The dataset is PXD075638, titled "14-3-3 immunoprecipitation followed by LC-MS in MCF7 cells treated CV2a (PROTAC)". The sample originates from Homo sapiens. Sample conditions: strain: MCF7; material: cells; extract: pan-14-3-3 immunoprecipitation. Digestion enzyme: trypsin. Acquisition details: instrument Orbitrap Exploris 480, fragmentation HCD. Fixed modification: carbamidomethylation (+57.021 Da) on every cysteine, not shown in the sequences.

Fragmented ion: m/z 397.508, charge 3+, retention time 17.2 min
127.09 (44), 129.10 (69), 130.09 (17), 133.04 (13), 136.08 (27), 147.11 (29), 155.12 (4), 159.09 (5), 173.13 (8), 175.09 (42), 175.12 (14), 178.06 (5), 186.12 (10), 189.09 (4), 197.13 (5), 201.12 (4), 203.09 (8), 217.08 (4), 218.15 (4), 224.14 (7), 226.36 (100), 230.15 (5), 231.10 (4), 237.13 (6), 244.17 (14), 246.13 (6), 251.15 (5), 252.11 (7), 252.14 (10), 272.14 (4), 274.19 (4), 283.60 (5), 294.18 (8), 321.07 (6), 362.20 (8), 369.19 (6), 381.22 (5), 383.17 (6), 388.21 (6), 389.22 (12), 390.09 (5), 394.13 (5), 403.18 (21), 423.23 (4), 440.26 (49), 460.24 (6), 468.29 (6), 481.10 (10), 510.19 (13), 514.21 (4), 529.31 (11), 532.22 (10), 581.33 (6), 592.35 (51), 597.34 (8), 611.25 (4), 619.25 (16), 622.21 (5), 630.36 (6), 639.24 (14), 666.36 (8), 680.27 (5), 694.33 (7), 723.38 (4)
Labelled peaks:
y1-H2O	129.10
y1	147.11
y1-NH3	130.09
a1	133.04
b3	481.10
y5	597.34
b2	321.07
y4	468.29
Top hit: CCCIEAHLK
Probability correct: 70%
Observed mass: 1189.502 Da